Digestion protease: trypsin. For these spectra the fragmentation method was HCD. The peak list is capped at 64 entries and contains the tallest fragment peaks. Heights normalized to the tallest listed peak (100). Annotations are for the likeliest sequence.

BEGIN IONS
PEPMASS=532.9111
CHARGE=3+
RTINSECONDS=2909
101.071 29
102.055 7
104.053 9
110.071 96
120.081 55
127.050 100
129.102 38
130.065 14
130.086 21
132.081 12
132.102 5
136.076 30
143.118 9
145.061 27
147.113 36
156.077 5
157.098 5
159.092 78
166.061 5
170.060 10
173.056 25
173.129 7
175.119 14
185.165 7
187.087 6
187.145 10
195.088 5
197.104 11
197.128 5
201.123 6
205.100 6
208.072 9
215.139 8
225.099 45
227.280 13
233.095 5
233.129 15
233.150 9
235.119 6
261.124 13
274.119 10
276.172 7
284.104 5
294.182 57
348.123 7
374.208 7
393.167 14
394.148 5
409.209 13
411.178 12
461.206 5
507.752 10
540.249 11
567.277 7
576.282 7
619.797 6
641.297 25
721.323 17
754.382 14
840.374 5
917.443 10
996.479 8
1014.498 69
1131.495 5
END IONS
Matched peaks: 147.113 (y1), 294.182 (y2), 409.209 (y3), 540.249 (y4), 641.297 (y5), 754.382 (y6), 917.443 (y7), 1014.498 (y8), 507.752 (y8(2+)), 576.282 (y9(2+)), 619.797 (y10(2+)), 173.056 (b2), 129.102 (y1-H2O), 130.086 (y1-NH3), 276.172 (y2-H2O), 996.479 (y8-H2O), 567.277 (y9-H2O(2+)), 145.061 (a2), 187.145 (LT-CO internal), 197.104 (SH-CO internal), 197.128 (LT-H2O internal), 205.100 (TM-CO internal), 215.139 (LT internal), 225.099 (SH internal), 233.095 (TM internal), 233.129 (PY-CO internal), 235.119 (HP internal), 261.124 (PY internal), 274.119 (WS internal), 348.123 (TMD internal), 374.208 (PYL internal), 393.167 (WSH-H2O internal), 411.178 (WSH internal), 461.206 (LTMD internal), 721.323 (PYLTMD internal), 104.053 (immonium M), 110.071 (immonium H), 120.081 (immonium F), 136.076 (immonium Y), 159.092 (immonium W)
Proposed peptide: GDWSHPYLTMDFK
Match confidence: confident, 99%
Monoisotopic mass: 1595.7079 Da | Mass error: +2.3 ppm | Neutral mass: 1595.711 Da | Termini: one end was not made by the enzyme